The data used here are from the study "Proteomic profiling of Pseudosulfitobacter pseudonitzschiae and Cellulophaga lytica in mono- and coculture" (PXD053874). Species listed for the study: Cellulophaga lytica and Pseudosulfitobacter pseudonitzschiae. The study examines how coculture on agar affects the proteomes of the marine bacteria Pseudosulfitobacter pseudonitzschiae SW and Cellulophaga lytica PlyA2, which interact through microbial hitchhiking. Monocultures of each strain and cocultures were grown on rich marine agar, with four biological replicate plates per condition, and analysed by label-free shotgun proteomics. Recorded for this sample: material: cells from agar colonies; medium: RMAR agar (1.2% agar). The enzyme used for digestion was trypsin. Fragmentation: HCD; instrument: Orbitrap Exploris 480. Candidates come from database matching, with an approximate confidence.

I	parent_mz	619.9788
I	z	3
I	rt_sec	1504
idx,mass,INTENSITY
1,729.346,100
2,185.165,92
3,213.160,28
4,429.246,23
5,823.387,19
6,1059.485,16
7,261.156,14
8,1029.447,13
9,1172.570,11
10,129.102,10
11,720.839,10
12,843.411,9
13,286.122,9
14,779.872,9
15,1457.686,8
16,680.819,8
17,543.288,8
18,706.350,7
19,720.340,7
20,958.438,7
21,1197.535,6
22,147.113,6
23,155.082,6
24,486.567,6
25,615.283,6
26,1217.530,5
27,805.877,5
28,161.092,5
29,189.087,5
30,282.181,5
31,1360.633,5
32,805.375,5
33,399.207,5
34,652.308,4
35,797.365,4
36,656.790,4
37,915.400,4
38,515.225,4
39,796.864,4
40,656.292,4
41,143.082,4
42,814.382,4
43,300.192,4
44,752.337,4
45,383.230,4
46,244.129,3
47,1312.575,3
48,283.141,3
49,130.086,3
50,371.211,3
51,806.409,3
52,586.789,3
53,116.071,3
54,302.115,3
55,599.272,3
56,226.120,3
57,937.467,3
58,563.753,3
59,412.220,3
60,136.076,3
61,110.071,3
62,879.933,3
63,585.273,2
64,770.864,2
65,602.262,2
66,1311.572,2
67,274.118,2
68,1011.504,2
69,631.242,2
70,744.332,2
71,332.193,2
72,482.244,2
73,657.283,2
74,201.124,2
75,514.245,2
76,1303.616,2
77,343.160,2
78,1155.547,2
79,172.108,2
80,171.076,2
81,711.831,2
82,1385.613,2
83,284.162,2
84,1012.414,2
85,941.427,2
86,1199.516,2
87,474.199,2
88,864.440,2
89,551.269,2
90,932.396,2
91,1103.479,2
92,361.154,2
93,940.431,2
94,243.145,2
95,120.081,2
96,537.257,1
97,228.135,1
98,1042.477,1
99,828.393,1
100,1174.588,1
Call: VISTPGMLTDHYNPANK
Conf.: 99%
Elemental formula: C81H128N22O26S; Calculated mass: 1856.9091 Da; Mass error: +3.0 ppm; Intensity explained: 77%; Bond coverage: 16 of 16; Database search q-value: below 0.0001; From protein: Peptidase membrane zinc metallopeptidase (Celly_0907, F0RDJ1); Residues: 58-74; Neutral mass: 1856.915 Da; Order taken from the database: none
Fragment annotation: 110.071: imm. H; 129.102: y1-H2O+; 130.086: y1-NH3+; 136.076: imm. Y; 147.113: y1+; 155.082: internal PG; 161.092: internal ST-CO; 171.076: internal ST-H2O; 185.165: a2+; 189.087: internal ST; 201.124: internal IS; 213.160: b2+; 243.145: y2-H2O+; 244.129: y2-NH3+; 261.156: y2+; 282.181: b3-H2O+; 283.141: internal NPA; 286.122: internal PGM; 300.192: b3+; 332.193: y3+; 343.160: internal STPG; 383.230: b4-H2O+; 399.207: internal PGML; 412.220: y4-NH3+; 429.246: y4+; 543.288: y5+; 586.789: y10++; 615.283: internal PGMLTD; 652.308: y11++; 680.819: y12++; 706.350: y6+; 720.340: y13-H2O++; 720.839: y13-NH3++; 729.346: y13++; 770.864: y14-H2O++; 779.872: y14++; 814.382: y15-H2O++; 823.387: y15++; 843.411: y7+; 879.933: y16++; 940.431: y8-H2O+; 941.427: y8-H2O+ 13C; 958.438: y8+; 1059.485: y9+; 1155.547: y10-NH3+; 1172.570: y10+; 1303.616: y11+; 1360.633: y12+; 1457.686: y13+